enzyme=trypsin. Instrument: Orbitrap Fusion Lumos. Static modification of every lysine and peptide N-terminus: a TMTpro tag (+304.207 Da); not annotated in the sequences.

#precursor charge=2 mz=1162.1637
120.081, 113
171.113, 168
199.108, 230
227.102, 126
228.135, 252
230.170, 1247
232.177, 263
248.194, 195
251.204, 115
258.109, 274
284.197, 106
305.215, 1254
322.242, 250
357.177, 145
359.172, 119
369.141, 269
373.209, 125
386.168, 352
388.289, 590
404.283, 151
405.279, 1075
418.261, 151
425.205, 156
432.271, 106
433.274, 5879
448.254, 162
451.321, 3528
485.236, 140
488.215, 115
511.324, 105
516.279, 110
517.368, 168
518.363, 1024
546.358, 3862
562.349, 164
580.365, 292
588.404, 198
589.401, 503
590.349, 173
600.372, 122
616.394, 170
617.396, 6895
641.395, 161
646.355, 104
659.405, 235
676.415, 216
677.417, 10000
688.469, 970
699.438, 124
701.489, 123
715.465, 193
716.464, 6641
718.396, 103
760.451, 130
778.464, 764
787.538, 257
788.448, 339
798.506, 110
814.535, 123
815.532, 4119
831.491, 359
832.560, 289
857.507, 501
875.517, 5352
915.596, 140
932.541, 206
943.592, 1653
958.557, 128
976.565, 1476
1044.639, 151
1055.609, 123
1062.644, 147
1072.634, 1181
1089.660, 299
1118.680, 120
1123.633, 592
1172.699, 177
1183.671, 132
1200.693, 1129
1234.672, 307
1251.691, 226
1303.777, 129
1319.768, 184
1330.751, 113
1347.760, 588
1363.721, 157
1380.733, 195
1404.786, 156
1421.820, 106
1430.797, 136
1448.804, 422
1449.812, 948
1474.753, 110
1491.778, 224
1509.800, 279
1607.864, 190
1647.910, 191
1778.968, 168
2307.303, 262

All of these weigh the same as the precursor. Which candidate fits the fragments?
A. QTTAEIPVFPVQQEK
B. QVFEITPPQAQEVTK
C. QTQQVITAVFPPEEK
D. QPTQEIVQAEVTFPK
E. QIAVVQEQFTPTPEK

It is E, QIAVVQEQFTPTPEK.

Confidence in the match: confident, 99%
Ion assignments:
imm F 120.081
int AV 171.113
int TP 199.108
int PE 227.102
int VQ 228.135
int QE 258.109
int IAV 284.197
tag ion 305.215
int VQE 357.177
int QEQ 386.168
a(1) 405.279
int PTPE 425.205
b(1) 433.274
y(1) 451.321
int VQEQ 485.236
a(2) 518.363
b(2) 546.358
y(2)-H2O 562.349
y(2) 580.365
a(3) 589.401
b(3)-NH3 600.372
b(3) 617.396
y(3)-H2O 659.405
y(3) 677.417
a(4) 688.469
b(4)-NH3 699.438
b(4) 716.464
y(4)-H2O 760.451
y(4) 778.464
a(5) 787.538
b(5)-NH3 798.506
b(5) 815.532
y(5)-H2O 857.507
y(5) 875.517
a(6) 915.596
b(6) 943.592
y(6)-H2O 958.557
y(6) 976.565
a(7) 1044.639
b(7)-NH3 1055.609
b(7) 1072.634
y(7) 1123.633
a(8) 1172.699
b(8)-NH3 1183.671
b(8) 1200.693
y(8)-NH3 1234.672
y(8) 1251.691
a(9) 1319.768
b(9) 1347.760
y(9)-NH3 1363.721
y(9) 1380.733
b(10)-H2O 1430.797
b(10) 1448.804
y(10)-NH3 1491.778
y(11) 1607.864